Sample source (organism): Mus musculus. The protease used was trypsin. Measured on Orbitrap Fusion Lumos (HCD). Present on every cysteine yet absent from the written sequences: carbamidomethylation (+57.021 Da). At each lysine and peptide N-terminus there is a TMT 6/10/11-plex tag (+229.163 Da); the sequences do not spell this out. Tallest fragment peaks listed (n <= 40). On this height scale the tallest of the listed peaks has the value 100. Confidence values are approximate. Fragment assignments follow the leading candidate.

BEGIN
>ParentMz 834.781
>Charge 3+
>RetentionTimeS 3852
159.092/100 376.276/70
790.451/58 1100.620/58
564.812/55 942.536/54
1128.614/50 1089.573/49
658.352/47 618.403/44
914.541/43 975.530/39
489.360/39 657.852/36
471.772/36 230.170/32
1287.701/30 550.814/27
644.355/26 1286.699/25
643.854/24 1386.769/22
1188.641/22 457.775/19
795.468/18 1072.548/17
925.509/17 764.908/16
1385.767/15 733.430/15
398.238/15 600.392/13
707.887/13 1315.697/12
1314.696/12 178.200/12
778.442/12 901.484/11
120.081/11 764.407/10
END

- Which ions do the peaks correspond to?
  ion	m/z
y_1	376.276
y_2	489.360
y_3	618.403
y_4	733.430
y_5	790.451
y_7	975.530
y_8	1089.573
y_9	1188.641
b_6	795.468
b_6(2+)	398.238
b_7	942.536
b_7(2+)	471.772
b_8	1128.614
b_8(2+)	564.812
b_9	1314.696
b_9(2+)	657.852
b_11(2+)	764.407
y_3-H2O	600.392
y_6-NH3	901.484
y_8-NH3	1072.548
b_6-NH3	778.442
b_7-NH3	925.509
a_7	914.541
a_8	1100.620
a_9	1286.699
immonium F	120.081
immonium W	159.092
intact tag	230.170
b_9(2+) iso1	658.352
b_11(2+) iso1	764.908
a_9 iso1	1287.701
b_9 iso1	1315.697

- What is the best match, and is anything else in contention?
  RGPSPAFWWVNGQGDEIK (firm)

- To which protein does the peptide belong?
  Acyl-coenzyme A synthetase ACSM1, mitochondrial (Acsm1, Q91VA0), residues 64 to 81.

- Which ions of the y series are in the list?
  y1, y2, y3, y4, y5, y7, y8 and y9.

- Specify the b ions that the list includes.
  b6, b7, b8, b9 and b11.

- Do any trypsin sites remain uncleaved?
  The peptide has 1, after R1.